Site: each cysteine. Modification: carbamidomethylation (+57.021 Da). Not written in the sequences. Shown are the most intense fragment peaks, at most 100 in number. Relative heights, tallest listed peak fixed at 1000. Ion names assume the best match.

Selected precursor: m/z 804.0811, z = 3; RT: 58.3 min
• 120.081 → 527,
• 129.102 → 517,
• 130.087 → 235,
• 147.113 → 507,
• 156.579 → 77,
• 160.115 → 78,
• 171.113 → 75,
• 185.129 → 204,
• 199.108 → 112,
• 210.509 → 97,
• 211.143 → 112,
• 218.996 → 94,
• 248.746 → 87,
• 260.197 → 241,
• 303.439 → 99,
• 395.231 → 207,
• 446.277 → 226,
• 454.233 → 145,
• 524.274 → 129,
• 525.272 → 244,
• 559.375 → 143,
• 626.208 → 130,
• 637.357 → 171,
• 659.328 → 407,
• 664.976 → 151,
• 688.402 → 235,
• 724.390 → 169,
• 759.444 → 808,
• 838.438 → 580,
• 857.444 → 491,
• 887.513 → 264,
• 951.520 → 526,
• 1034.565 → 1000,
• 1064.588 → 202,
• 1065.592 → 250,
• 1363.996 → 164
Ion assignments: [(147.113, "y1 +K"), (260.197, "y2 +I"), (446.277, "y3 +W"), (688.402, "y5 +EL"), (759.444, "y6 +A"), (1034.565, "y8 +FQ"), (659.328, "b6"), (857.444, "b8 +PT"), (129.102, "y1-H2O"), (130.087, "y1-NH3"), (211.143, "b2-NH3"), (171.113, "TP-CO internal"), (199.108, "TP internal"), (120.081, "imm F")]
Best hit: VKDSQTPTPSSTFFQAELWIK, good
Modifications: none | Backbone bonds with an ion: 8 of 20 | From protein: Sentrin-specific protease 1 (SENP1, Q9P0U3) | Neutral mass: 2409.221 Da | Order taken from the database: V1-T6, P7-T8, P9-F13, F14-Q15, E17-L18

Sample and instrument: Taxonomy: Homo sapiens. The sample was digested using trypsin. Fragmentation mode: HCD.